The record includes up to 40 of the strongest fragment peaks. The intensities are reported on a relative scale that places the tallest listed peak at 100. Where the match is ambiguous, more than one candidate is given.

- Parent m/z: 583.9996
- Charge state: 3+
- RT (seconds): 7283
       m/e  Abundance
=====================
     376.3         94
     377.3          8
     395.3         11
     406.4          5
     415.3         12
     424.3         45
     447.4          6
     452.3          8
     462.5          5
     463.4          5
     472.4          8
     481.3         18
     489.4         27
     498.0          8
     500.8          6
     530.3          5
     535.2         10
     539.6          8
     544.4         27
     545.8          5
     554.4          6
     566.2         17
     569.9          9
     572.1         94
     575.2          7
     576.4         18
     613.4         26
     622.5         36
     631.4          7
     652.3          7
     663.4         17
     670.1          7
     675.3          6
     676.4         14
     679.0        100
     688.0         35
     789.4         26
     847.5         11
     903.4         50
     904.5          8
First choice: (tmt)-DMSLINPSSSLK(tmt), near certain, 99%
Molecular formula: C70[13C]8H134N16[15N]2O24S
Calculated monoisotopic mass: 1748.9748 Da
Share of listed intensity explained: 71%
Bond coverage: 8 of 11
Protein: Thiosulfate sulfurtransferase/rhodanese-like domain-containing protein 2 (TSTD2, Q5T7W7)
Species: Homo sapiens
Precursor neutral mass: 1748.977 Da
Order taken from the database: D1-L4
Ions assigned: 376.3: y1 | 377.3: y1 isotope | 395.3: b5^2+ | 415.3: y6-18^2+ | 424.3: y6^2+ | 452.3: b6^2+ | 472.4: y7-18^2+ or y2-17 | 481.3: y7^2+ | 489.4: y2 | 500.8: b7^2+ | 544.4: b8^2+ | 576.4: y3 | 622.5: b10-18^2+ | 631.4: b10^2+ | 663.4: y4 | 676.4: b4 | 679.0: b11-18^2+ | 688.0: b11^2+ | 789.4: b5 | 847.5: y6 | 903.4: b6 | 904.5: b6 isotope

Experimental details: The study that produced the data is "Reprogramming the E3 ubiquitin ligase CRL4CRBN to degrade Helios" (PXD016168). Taxon: Homo sapiens. Recorded for this sample: run type: fraction series; strain: Jurkat; material: cells; health: T-cell acute lymphoblastic leukemia cell line; time: 4 hours; tmt channels: vehicle (DMSO) x3, ALV1 1 µM, ALV2 1 µM; fraction: 2. Digestion of the proteins employed trypsin. Instrument and fragmentation method: Orbitrap Fusion Lumos, CID. MS2 resolution: low (0.5 m/z tolerance).